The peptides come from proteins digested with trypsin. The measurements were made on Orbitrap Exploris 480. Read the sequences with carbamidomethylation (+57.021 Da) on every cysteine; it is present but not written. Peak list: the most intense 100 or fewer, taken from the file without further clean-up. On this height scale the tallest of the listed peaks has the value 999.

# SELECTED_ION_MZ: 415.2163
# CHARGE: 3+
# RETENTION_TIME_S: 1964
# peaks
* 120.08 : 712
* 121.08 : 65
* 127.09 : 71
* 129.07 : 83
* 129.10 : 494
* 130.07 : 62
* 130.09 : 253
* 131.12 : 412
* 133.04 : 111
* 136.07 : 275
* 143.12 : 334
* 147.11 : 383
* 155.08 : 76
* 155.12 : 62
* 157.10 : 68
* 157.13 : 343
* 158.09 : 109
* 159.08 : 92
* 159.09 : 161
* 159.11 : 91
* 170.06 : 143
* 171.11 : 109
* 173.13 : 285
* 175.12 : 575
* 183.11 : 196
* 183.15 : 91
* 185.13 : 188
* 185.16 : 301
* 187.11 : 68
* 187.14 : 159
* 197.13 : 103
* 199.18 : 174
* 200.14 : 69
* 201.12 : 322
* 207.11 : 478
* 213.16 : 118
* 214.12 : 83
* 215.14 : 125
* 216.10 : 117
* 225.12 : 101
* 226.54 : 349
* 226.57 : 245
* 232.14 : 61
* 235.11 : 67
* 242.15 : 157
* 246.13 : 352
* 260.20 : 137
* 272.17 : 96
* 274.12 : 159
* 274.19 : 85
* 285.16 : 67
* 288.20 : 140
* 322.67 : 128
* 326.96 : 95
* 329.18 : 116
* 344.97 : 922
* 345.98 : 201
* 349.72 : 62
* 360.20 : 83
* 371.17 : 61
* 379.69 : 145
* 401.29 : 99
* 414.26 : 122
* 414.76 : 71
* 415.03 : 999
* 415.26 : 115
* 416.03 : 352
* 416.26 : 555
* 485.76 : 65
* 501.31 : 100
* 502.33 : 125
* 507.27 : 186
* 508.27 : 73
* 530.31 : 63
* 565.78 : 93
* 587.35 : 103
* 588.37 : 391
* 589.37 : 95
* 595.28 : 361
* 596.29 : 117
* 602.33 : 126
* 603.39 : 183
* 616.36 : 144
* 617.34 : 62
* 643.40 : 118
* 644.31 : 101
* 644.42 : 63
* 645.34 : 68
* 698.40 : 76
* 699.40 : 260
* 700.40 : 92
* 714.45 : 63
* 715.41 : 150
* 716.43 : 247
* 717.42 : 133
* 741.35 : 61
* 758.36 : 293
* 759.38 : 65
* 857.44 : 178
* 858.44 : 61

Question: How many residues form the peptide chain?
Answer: A total of 10 residues.

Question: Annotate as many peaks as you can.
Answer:
120.08 → imm. F
121.08 → imm. F isotope
133.04 → imm. C(cam)
158.09 → y1-NH3
175.12 → y1
232.14 → y2
246.13 → a2
274.12 → b2
322.67 → y5 2+
360.20 → y3
371.17 → y6-NH3 2+
379.69 → y6 2+
485.76 → y8 2+
507.27 → y4
508.27 → y4 isotope
565.78 → y9 2+
758.36 → y6
857.44 → y7
858.44 → y7 isotope

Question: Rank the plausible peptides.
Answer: {"ICLVNHFQGR": 0.99}

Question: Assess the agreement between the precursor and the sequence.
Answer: The mass error is -1.7 ppm, as the calculated m/z is 415.2170.

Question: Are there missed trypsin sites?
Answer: No, none.

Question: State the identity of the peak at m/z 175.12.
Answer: m/z 175.12 is y1: the last residue (R), charge 1+.